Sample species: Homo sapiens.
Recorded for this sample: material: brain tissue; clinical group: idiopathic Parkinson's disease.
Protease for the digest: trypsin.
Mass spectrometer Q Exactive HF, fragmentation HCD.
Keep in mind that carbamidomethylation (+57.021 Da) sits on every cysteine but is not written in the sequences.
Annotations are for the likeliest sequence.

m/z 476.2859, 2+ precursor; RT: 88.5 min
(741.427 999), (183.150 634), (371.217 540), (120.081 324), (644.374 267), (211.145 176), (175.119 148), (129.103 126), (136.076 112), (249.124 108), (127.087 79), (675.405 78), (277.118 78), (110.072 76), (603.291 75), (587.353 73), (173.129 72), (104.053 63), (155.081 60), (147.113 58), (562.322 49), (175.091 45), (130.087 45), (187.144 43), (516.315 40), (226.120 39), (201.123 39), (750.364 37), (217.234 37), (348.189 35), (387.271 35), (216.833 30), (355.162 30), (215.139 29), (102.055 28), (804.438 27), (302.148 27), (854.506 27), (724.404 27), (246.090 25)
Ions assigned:
- 102.055: Imm-E
- 127.087: PG-CO internal
- 155.081: PG internal
- 175.119: y1
- 183.150: a2
- 211.145: b2
- 226.120: PGA internal
- 355.162: PGAE internal
- 371.217: y7²⁺
- 387.271: y3
- 516.315: y4
- 587.353: y5
- 644.374: y6
- 724.404: y7-NH3
- 741.427: y7
- 854.506: y8
Best candidate: PLPGAELVR, firm, 99%
Mods: none
Elemental formula: C43H74N12O12
Calculated mass: 950.5549 Da
Explained intensity: 66%
Bonds covered: 7 of 8
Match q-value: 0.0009
Protein: LYR motif-containing protein 9 (LYRM9, A8MSI8)
Neutral mass: 950.557 Da
Termini: one end was not made by the enzyme
Residues the ladder does not order: L7-V8